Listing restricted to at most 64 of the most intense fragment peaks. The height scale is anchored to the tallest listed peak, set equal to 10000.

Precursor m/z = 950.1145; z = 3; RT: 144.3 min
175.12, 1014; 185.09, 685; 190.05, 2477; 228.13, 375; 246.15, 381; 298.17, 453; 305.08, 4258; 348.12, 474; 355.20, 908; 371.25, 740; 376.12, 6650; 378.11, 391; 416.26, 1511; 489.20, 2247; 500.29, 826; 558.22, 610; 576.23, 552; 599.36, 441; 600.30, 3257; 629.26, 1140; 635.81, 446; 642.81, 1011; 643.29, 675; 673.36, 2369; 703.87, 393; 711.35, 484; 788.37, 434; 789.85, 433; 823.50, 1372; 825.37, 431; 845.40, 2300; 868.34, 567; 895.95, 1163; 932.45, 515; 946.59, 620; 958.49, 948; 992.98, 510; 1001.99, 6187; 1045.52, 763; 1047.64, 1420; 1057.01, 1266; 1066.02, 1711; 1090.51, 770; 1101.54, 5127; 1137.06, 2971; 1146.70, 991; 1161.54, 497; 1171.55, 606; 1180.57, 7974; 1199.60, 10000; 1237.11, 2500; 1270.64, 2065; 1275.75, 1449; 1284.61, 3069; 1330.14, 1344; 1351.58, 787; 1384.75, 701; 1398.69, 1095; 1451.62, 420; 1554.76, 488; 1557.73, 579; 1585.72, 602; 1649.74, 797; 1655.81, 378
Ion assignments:
y1 175.12
y2 246.15
y4 416.26
y6 673.36
y7 788.37
y8 845.40
y9 958.49
y10 1045.52
y12 1199.60
y12++ 600.30
y13 1270.64
y13++ 635.81
y14 1398.69
y16 1554.76
y17 1655.81
b8 868.34
b13 1351.58
b16 1649.74
internal PGSL 355.20
Leading candidate: MDALS(+79.97)AAQPDLTGVQAPGSLGDQEGLAR
Conf.: 0.85
Other candidates: something unlisted (confidence 0.15)
Mods: phosphorylation on S5
Molecular formula: C115H191N34O46PS
Calculated monoisotopic mass: 2847.3110 Da
Mass error: +3.7 ppm
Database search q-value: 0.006
Source protein: RRM domain-containing protein (CHLRE_04g219950v5, A0A2K3DU90)
Order not shown by the fragments: M1-Q8, P9-L11, P17-G18, Q23-E24, G25-L26

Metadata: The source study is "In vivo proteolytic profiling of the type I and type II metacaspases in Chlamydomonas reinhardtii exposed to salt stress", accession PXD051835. Sample species: Chlamydomonas reinhardtii. Digestion was done with trypsin. The instrument in this experiment was Q Exactive HF.